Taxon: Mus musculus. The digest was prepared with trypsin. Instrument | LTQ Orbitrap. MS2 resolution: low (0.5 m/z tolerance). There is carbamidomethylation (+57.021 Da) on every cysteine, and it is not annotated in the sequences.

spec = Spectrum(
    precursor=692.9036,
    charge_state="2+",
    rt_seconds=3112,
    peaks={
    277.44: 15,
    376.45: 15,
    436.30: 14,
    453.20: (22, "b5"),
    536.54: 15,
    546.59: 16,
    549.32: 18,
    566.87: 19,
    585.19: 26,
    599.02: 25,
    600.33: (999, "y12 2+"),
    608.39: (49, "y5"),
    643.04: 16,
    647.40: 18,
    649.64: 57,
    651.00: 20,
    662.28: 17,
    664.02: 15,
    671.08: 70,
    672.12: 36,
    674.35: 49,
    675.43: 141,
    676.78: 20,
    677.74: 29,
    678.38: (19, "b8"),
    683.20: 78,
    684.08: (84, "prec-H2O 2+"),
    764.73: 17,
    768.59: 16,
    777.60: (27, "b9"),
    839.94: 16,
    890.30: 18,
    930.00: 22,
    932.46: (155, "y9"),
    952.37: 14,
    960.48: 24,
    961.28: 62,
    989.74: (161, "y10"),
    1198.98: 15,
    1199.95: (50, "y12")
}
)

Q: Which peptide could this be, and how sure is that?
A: GQPLGPAGVQVSLR(+6.02) [very strong, 99%]

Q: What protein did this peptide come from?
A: BOS complex subunit NOMO1 (Nomo1, Q6GQT9), residues 131 to 144.

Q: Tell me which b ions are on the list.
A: b5, b8 and b9.

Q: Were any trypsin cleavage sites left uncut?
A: No, none.

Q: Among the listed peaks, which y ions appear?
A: y5, y9, y10 and y12.